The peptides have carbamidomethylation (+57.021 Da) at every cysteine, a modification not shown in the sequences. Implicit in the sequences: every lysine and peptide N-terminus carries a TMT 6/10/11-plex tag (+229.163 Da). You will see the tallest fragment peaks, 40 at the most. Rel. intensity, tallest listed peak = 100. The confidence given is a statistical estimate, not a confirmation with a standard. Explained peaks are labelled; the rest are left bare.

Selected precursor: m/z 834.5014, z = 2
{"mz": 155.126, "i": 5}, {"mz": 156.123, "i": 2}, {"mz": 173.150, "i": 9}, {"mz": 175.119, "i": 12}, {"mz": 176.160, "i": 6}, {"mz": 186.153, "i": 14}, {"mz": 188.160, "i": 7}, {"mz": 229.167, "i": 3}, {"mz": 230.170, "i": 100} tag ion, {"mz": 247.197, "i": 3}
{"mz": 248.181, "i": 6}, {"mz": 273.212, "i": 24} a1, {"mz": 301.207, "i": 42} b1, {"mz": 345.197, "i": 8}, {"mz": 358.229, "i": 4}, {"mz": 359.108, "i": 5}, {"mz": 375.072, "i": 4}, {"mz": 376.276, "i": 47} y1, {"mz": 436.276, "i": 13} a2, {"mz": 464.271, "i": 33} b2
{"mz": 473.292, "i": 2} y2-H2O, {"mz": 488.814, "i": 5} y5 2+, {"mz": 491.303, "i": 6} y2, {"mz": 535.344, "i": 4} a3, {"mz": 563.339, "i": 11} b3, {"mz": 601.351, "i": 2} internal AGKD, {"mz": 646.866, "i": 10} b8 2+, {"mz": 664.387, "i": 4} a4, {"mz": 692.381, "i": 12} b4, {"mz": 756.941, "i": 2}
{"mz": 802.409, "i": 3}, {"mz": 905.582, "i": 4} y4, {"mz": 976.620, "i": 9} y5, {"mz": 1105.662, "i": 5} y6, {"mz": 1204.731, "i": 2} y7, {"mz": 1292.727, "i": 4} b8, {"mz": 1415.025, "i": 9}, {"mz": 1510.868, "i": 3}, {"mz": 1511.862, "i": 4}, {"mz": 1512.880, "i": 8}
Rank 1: AYVEAGKDK (high)
Modified residues: only the fixed ones | Share of listed intensity explained: 75% | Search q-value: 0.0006 | Precursor neutral mass: 1666.988 Da | Order taken from the database: G6-K7

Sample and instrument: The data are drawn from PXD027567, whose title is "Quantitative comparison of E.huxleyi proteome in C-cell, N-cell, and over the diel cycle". Sample organism: Emiliania huxleyi. The digestion used trypsin. The instrument in this experiment was Q Exactive HF; ions were fragmented by HCD.